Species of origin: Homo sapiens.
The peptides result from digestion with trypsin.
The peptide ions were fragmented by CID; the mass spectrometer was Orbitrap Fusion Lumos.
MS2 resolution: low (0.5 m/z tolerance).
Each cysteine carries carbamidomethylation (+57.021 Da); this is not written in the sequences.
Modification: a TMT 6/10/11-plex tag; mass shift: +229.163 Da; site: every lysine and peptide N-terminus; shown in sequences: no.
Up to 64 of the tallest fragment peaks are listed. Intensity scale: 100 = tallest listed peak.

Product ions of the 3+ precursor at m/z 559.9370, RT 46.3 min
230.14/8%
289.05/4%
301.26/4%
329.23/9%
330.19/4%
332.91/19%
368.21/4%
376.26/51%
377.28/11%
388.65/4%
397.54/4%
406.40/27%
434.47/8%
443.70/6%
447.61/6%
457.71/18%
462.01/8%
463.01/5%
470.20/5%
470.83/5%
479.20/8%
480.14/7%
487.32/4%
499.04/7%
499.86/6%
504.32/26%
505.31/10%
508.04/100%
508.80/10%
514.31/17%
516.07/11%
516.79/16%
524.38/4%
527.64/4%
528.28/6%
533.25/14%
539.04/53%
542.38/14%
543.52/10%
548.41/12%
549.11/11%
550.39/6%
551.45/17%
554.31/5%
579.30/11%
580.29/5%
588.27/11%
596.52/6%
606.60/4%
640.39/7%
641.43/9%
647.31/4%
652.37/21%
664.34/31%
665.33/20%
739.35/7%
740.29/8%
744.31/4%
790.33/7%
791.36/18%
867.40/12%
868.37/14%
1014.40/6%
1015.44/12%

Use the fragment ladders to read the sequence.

Precursor at m/z 559.9370 and 3+, hence neutral mass 1676.789 Da.

y ladder (C-terminus first), start = water + proton (19.018):
y1 376.26: +357.24 = K(+229.16)
y2 504.32: +128.06 = Q
y3 664.34: +160.02 = C(+57.02)
Gap from the last y ion to MH+: 1013.46 = an open gap

The b-ion series, read from the N-terminus, with a start of 1.007 (one proton):
b2 579.30: +578.29 = maybe W + Y, after taking off the terminal +229.16; order not shown
b3 739.35: +160.05 = C(+57.02)
b4 867.40: +128.05 = Q
b5 1014.40: +147.00 = tentatively F, or M(+15.99)
From the end of the b ladder to the whole peptide (MH+, less water): 645.39 = an open gap

Together the steps give <578.29>CQ<147.00>CQK, with each open stretch written as its mass.

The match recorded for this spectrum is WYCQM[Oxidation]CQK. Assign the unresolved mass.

578.29: [TMT6plex]-WY, 578.306 by calculation
147.00: M[Oxidation], 147.035 by calculation
Total: 1676.788 Da calculated, 1676.789 Da from the precursor.

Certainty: confident, 99%
Labelled peaks:
508.04	b5²⁺
376.26	y1
664.34	y3
406.40	y4²⁺
504.32	y2
332.91	y3²⁺
867.40	b4
377.28	y1 M+1
579.30	b2
505.31	y2 M+1
434.47	b4²⁺
739.35	b3
1014.40	b5
550.39	y6²⁺
580.29	b2 M+1
470.20	y5²⁺
647.31	y3-NH3
487.32	y2-NH3